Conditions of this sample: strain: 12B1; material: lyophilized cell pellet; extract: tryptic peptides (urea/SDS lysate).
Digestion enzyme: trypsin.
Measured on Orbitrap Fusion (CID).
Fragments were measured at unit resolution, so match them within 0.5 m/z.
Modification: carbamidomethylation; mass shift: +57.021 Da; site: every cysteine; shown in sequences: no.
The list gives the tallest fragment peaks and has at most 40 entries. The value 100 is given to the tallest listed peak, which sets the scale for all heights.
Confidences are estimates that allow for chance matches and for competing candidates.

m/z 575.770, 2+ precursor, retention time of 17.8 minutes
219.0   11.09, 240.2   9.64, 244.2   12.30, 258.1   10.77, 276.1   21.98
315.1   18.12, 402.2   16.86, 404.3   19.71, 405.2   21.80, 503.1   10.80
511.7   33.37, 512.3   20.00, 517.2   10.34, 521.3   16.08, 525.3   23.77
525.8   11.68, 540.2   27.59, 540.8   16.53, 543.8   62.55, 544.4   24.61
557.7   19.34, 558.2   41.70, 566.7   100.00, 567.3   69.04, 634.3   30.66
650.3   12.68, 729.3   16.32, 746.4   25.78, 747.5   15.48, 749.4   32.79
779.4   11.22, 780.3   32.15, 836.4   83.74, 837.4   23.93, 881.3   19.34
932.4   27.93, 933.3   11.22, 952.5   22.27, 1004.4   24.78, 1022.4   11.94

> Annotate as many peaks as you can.
258.1 y2-18; 276.1 y2; 315.1 b3; 402.2 b4; 404.3 y3; 511.7 y8^2+; 517.2 b5; 540.2 y9^2+; 566.7 precursor-18^2+; 634.3 y5; 729.3 b7-18; 749.4 y6; 836.4 y7; 837.4 y7 isotope; 1004.4 b9; 1022.4 y8

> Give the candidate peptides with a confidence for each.
AGWSDTEKEK
Certainty: 0.99
Close rivals: none